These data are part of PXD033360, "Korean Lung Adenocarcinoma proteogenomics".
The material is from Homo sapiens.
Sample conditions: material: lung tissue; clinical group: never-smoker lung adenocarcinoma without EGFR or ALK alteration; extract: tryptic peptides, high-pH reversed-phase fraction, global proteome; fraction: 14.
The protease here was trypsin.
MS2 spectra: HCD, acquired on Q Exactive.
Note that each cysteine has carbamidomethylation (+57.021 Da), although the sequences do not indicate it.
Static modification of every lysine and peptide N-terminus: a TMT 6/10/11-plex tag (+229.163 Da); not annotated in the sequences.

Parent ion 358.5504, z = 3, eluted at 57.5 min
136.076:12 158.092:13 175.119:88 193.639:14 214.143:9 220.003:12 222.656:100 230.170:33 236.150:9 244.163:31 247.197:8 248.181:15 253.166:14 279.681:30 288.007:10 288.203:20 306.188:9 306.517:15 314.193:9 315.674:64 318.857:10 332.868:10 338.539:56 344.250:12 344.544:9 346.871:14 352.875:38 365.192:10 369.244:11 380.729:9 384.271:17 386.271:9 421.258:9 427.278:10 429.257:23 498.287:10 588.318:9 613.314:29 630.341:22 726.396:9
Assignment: TLANNRR
Probability correct: 85%
Error: -1.0 ppm
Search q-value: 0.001
From protein: Metabotropic glutamate receptor 8 (GRM8, O00222)
Identified fragments: 158.092 y1-NH3 | 175.119 y1 | 230.170 cleaved tag | 314.193 y2-NH3 | 315.674 y5++ | 352.875 parent-NH3+++ | 613.314 y5-NH3 | 630.341 y5 | 726.396 b5-NH3